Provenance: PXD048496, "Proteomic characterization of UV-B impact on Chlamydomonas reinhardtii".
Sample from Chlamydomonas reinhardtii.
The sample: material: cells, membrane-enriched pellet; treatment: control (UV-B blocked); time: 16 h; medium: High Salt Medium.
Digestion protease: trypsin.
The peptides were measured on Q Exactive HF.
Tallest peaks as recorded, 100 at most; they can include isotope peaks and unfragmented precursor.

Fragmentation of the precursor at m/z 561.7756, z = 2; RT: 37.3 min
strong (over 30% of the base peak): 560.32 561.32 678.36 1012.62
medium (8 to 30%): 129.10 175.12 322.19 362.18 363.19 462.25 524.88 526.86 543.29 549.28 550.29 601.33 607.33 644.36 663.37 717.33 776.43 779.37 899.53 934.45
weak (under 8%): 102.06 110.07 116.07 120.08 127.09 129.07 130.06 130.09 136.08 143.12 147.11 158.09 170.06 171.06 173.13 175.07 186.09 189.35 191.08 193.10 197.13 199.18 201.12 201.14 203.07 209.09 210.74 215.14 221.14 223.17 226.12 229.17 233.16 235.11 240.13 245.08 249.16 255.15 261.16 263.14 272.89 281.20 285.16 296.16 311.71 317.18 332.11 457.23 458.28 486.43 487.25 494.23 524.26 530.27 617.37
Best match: SDEIAIGDFR
Match probability: 99%
Mods: none; Calculated mass: 1121.5353 Da; Precursor mass error: +1.2 ppm; Backbone bonds with an ion: 6 of 9; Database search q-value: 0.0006; Protein: Protein kinase domain-containing protein (CHLRE_03g168150v5, A0A2K3DWW9); Position in protein: 195-204; Protein's organism: Chlamydomonas reinhardtii; Neutral mass: 1121.537 Da
Ions assigned: 102.06 (immonium E), 120.08 (immonium F), 158.09 (y1-NH3), 175.07 (a2), 175.12 (y1), 203.07 (b2), 322.19 (y2), 332.11 (b3), 494.23 (y4), 678.36 (y6)